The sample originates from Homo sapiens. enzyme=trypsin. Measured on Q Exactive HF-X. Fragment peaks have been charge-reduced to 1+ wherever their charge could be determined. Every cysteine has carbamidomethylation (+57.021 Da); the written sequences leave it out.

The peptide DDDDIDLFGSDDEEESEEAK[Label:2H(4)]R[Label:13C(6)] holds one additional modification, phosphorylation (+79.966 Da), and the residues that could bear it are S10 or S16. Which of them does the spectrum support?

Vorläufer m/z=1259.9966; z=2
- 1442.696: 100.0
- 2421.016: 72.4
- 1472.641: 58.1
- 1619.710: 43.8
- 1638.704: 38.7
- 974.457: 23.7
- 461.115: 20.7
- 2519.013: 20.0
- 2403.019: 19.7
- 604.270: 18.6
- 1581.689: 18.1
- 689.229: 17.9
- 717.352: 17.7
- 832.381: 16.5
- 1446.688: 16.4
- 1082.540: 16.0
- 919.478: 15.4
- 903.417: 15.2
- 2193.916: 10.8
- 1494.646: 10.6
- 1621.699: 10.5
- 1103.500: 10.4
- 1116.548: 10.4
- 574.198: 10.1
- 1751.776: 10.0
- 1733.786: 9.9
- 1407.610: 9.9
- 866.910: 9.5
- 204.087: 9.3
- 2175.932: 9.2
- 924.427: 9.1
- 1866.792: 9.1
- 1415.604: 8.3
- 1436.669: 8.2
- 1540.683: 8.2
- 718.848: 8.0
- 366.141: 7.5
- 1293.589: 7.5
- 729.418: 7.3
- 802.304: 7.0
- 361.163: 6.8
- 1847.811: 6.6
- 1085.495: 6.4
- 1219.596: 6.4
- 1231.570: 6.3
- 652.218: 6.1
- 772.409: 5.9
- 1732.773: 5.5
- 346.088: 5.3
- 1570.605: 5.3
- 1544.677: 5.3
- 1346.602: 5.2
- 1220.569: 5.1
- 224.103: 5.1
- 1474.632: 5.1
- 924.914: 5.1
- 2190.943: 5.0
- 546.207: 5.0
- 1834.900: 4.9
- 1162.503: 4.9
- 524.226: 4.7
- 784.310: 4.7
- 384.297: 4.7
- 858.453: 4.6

Compatible with y6 at 729.418, y9 at 1116.548 and y10 at 1231.570: S10. Not compatible: S16. With the modification at S10, the peptide reads DDDDIDLFGS[Phospho]DDEEESEEAK[Label:2H(4)]R[Label:13C(6)].

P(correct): 0.99
Fragment assignments: [(346.088, "b3"), (384.297, "y3"), (461.115, "b4"), (546.207, "a5"), (574.198, "b5"), (689.229, "b6"), (729.418, "y6"), (784.310, "b7-H2O"), (802.304, "b7"), (858.453, "y7"), (866.910, "y15-H3PO4++"), (924.427, "y16-H3PO4++"), (1116.548, "y9"), (1231.570, "y10"), (1346.602, "y11"), (1415.604, "y12-H3PO4"), (1472.641, "y13-H3PO4"), (1570.605, "y13"), (1619.710, "y14-H3PO4"), (1732.773, "y15-H3PO4"), (1733.786, "y15-H3PO4 iso1"), (1847.811, "y16-H3PO4"), (2190.943, "y19-H3PO4")]